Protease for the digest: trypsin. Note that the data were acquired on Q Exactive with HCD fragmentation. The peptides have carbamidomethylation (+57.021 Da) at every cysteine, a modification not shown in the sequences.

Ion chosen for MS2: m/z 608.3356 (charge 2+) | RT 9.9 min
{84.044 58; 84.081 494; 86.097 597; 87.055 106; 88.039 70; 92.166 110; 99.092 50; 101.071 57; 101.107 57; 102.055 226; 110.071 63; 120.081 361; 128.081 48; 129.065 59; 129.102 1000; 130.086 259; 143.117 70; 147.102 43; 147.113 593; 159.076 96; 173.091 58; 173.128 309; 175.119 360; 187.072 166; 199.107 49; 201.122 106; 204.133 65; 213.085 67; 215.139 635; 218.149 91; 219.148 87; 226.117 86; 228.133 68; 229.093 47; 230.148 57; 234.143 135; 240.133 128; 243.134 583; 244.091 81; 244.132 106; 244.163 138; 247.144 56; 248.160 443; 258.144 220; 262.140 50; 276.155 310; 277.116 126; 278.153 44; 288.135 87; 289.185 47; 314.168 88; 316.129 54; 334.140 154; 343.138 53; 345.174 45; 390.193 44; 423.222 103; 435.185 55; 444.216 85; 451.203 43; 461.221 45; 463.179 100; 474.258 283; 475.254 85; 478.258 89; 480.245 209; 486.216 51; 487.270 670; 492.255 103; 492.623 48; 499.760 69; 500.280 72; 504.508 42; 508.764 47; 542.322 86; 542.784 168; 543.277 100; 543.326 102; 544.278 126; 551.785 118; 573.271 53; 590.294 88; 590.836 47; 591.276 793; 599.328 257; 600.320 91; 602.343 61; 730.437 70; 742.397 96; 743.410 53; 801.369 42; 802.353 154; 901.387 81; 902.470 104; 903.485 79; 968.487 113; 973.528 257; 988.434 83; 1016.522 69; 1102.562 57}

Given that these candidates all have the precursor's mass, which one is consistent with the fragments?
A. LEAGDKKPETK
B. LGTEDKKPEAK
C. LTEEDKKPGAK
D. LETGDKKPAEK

A = LEAGDKKPETK. Tally of matched b and y ions: 14 for A, 5 for B, 6 for C and 7 for D.

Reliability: very high
Peak identities: immonium E-H2O (84.044), immonium K-NH3 (84.081), immonium L/I (86.097), immonium D (88.039), immonium K (101.107), immonium E (102.055), y1-H2O (129.102), y1-NH3 (130.086), y1 (147.113), a2 (215.139), y2-H2O (230.148), b2 (243.134), int(AGD) (244.091), y2 (248.160), b3 (314.168), y4 (474.258), y9-H2O++ (478.258), b5 (486.216), y9++ (487.270), y10-H2O++ (542.784), y10-NH3++ (543.277), y10++ (551.785), p-H2O++ (599.328), y5 (602.343), y6 (730.437), b7 (742.397), y8 (902.470), b9 (968.487), y9 (973.528), y10 (1102.562)